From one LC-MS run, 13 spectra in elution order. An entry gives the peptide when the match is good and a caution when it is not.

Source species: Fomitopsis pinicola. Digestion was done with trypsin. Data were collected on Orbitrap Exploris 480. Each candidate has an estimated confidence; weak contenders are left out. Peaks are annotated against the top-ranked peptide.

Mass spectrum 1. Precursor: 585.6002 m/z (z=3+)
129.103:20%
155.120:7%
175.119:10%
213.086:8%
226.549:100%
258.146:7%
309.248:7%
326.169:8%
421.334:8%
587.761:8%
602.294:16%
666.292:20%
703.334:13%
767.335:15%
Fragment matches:
666.292,y6
602.294,y6-CH4SO
767.335,y7
703.334,y7-CH4SO
175.119,y1
258.146,b2
Candidates, best first:
  EKGSDIETQTSAAM(ox)DR (fairly confident)
PTMs: oxidation on M14

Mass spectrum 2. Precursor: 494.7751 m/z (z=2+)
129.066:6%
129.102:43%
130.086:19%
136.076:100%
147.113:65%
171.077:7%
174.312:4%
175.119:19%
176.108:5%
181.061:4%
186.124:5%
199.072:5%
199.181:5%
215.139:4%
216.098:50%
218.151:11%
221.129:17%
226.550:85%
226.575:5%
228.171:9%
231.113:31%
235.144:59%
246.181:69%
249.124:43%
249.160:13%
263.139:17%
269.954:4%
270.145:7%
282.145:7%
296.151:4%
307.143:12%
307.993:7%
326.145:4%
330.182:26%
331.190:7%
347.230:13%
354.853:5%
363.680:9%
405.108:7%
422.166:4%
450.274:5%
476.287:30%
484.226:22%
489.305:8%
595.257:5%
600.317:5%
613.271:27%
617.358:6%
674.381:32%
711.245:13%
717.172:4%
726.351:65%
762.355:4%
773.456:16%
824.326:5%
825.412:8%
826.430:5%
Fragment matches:
147.113,y1
216.098,b2
129.102,y1-H2O
674.381,y7
130.086,y1-NH3
773.456,y8
218.151,y2
489.305,y5
825.412,b9-NH3
617.358,y6
199.072,b2-NH3
Candidates, best first:
  TNVGQSAIAK (confident)
PTMs: none

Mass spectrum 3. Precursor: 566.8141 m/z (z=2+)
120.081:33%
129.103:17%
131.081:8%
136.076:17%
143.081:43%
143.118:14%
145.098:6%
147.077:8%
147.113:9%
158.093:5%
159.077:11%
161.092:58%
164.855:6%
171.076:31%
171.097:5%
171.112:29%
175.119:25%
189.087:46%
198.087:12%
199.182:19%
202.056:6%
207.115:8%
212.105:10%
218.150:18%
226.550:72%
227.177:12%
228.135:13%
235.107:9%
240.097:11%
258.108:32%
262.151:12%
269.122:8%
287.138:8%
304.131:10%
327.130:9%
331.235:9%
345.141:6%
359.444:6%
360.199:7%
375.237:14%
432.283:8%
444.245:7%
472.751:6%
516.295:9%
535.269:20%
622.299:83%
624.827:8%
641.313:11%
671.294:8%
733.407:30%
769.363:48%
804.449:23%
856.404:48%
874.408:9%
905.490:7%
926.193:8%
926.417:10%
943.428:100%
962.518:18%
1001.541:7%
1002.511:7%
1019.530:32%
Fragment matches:
1019.530,y11
733.407,y7
171.112,b2
804.449,y8
218.150,y2
962.518,y10
129.103,y1-H2O
143.118,a2
228.135,b3
147.113,y1
331.235,y3
432.283,y4
905.490,y9
1002.511,y11-NH3
444.245,y9-H2O++
Candidates, best first:
  LGGTASDVTIAK (confident)
PTMs: none
Probable second peptide in the scan: STSSFSC(cam)LSR (2+), giving y1 175.119, b2 189.087, y2 262.151, y3 375.237, y4 535.269, y5 622.299, y6 769.363, y7 856.404, y8 943.428

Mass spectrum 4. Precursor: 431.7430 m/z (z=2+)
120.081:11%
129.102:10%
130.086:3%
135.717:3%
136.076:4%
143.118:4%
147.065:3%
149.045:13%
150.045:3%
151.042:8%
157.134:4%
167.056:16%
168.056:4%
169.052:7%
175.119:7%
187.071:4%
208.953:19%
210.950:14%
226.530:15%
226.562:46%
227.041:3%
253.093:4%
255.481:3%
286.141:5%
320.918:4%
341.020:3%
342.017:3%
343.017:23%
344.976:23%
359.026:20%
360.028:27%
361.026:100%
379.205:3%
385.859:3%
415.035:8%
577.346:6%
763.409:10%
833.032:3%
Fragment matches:
120.081,immonium F
129.102,a2
763.409,y7
175.119,y1
577.346,y5
286.141,b3
379.205,y3
Candidates, best first:
  VGEVVGFR (fairly confident)
PTMs: none

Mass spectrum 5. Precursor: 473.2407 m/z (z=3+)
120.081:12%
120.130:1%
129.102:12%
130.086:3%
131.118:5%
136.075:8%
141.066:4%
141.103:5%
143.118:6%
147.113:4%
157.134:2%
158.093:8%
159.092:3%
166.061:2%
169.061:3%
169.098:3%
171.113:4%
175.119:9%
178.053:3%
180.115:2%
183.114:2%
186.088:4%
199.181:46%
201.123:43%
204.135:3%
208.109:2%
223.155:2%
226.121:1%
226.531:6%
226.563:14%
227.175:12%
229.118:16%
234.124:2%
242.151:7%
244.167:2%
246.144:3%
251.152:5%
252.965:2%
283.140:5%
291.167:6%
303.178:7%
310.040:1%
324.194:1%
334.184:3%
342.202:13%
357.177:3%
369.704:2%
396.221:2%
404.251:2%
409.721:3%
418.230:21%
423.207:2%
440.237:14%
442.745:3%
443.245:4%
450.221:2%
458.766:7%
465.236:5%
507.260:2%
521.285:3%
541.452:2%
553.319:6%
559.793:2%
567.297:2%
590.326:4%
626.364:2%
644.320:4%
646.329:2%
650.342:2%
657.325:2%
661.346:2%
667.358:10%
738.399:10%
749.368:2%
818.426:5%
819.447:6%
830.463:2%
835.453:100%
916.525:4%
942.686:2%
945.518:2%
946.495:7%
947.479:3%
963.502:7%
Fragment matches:
129.102,y1-H2O
158.093,a2
458.766,y8++
291.167,y3
916.525,y8
147.113,y1
590.326,y5
186.088,b2
204.135,y2
159.092,immonium W
130.086,y1-NH3
169.061,b2-NH3
404.251,y4
559.793,y10++
Candidates, best first:
  NANSDPTKWISGK (fairly confident)
PTMs: none
Probable second peptide in the scan: ILDIQPANIHQR (3+), giving y1 175.119, b2 227.175, y2 303.178, b3 342.202, y3 440.237, y4 553.319, y6 738.399, y7 835.453

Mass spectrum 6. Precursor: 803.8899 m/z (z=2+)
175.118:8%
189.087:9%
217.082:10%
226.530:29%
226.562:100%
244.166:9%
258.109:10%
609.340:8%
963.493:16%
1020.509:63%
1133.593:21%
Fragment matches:
1020.509,y9
1133.593,y10
963.493,y8
217.082,b2
258.109,internal QE
189.087,a2
609.340,y5
175.118,y1
Candidates, best first:
  SEGEALGPQEYTGIR (fairly confident)
PTMs: none

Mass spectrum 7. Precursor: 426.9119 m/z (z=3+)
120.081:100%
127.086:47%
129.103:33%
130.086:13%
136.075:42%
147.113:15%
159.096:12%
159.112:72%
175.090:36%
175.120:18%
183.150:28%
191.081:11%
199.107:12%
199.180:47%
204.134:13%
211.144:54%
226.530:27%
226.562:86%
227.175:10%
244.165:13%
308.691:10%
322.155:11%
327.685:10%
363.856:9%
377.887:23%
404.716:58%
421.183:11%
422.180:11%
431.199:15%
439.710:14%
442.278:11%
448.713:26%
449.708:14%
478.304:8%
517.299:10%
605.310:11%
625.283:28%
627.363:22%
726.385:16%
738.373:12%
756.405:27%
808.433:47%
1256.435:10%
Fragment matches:
120.081,immonium F
159.112,y3++
404.716,y8++
808.433,y8
129.103,y1-H2O
377.887,y11+++
147.113,y1
204.134,y2
130.086,y1-NH3
421.183,internal PGHE
517.299,y5
327.685,y6++
478.304,internal PLIPG
Candidates, best first:
  FPLIPGHEAIGK (confident)
PTMs: none

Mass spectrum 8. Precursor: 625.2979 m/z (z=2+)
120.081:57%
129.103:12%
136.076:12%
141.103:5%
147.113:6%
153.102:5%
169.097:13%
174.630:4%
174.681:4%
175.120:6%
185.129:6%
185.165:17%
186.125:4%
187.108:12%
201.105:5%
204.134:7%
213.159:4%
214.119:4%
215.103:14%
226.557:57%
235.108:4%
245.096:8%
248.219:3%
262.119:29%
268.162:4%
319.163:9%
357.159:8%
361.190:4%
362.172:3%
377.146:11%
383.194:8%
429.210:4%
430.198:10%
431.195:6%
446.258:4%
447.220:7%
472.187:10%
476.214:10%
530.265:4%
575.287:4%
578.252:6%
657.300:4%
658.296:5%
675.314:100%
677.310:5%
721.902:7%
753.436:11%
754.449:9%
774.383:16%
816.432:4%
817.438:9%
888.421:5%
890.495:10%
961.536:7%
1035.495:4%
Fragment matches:
675.314,y6
120.081,immonium F
262.119,internal FN
774.383,y7
215.103,b2
129.103,y1-H2O
187.108,a2
377.146,internal DFN
476.214,b4
472.187,internal PMQD
430.198,y4-NH3
319.163,y3
357.159,internal PMQ
447.220,y4
204.134,y2
147.113,y1
888.421,y8
1035.495,y9
575.287,b5
657.300,y6-H2O
429.210,y4-H2O
186.125,y2-H2O
361.190,internal FNV
214.119,internal NV
362.172,b3
Candidates, best first:
  VDFNVPMQDGK (confident)
PTMs: none

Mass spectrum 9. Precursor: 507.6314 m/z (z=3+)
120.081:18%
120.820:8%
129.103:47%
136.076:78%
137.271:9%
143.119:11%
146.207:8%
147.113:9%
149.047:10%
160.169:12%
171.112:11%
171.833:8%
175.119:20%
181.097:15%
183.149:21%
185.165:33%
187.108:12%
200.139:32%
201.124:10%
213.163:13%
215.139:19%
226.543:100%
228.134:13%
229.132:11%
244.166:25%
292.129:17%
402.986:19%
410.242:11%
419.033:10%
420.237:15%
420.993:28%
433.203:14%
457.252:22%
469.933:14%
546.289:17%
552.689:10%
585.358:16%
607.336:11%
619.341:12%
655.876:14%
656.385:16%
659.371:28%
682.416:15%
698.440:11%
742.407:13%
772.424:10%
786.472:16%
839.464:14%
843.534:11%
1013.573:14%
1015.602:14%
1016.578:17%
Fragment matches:
457.252,y4
183.149,a2
175.119,y1
655.876,y12++
1013.573,y9
698.440,y6
229.132,y4++
Candidates, best first:
  LPPSLSEVLKPGQR (fairly confident)
PTMs: none

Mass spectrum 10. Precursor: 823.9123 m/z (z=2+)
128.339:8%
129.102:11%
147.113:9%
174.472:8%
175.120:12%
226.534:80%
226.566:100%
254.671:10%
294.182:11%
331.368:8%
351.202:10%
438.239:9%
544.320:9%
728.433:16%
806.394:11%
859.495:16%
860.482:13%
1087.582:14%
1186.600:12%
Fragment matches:
859.495,y7
728.433,y6
1087.582,y9
175.120,y1
544.320,y4
Candidates, best first:
  ENTSQDLMALQLQR (fairly confident)
PTMs: none

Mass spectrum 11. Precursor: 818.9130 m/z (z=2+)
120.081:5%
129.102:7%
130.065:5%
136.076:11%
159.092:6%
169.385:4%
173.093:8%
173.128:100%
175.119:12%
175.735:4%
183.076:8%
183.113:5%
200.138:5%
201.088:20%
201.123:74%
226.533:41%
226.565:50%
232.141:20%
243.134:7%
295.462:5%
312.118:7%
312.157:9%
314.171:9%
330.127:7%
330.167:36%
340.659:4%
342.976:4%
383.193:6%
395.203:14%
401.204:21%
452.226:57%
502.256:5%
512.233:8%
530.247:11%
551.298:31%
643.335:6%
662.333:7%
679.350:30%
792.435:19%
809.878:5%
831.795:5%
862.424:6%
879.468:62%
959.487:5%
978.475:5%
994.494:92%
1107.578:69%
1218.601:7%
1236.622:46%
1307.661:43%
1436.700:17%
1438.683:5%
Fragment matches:
173.128,a2
994.494,y9
201.123,b2
1107.578,y10
879.468,y8
452.226,y4
1236.622,y11
1307.661,y12
330.167,b3
551.298,y5
679.350,y6
401.204,b4
201.088,internal EA
232.141,y2
792.435,y7
1436.700,y13
395.203,y3
175.119,y1
136.076,immonium Y
530.247,b5
314.171,internal LEA
312.157,b3-H2O
173.093,internal EA-CO
512.233,b5-H2O
183.076,internal EA-H2O
312.118,internal EAE-H2O
330.127,internal EAE
662.333,y6-NH3
1218.601,y11-H2O
243.134,internal LE
383.193,b4-H2O
643.335,b6
183.113,b2-H2O
Candidates, best first:
  SLEAELDSLQVGYGR (confident)
PTMs: none

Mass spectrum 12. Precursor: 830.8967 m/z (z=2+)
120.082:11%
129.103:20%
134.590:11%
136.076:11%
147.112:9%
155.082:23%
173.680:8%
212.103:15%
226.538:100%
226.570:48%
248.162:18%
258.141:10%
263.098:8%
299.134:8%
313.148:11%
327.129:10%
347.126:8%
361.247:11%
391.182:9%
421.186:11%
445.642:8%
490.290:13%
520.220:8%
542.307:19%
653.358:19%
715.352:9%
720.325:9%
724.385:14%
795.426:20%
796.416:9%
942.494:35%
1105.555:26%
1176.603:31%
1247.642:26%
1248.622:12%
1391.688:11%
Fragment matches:
942.494,y8
1176.603,y10
1105.555,y9
1247.642,y11
155.082,internal GP
795.426,y7
129.103,y1-H2O
653.358,y5
248.162,y2
212.103,internal GPG
724.385,y6
490.290,y4
361.247,y3
1391.688,y13
120.082,immonium F
136.076,immonium Y
327.129,b4
147.112,y1
299.134,a4
Candidates, best first:
  DGPGSAAYFAAYELTK (confident)
PTMs: none

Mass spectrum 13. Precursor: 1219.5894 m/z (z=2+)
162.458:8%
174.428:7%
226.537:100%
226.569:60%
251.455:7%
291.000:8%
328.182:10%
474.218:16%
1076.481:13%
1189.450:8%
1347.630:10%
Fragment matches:
474.218,y4
1076.481,y10
1347.630,y13
328.182,b3
Candidates, best first:
  IDVVFNNAAFGTLGEVESTPDDK (tentative)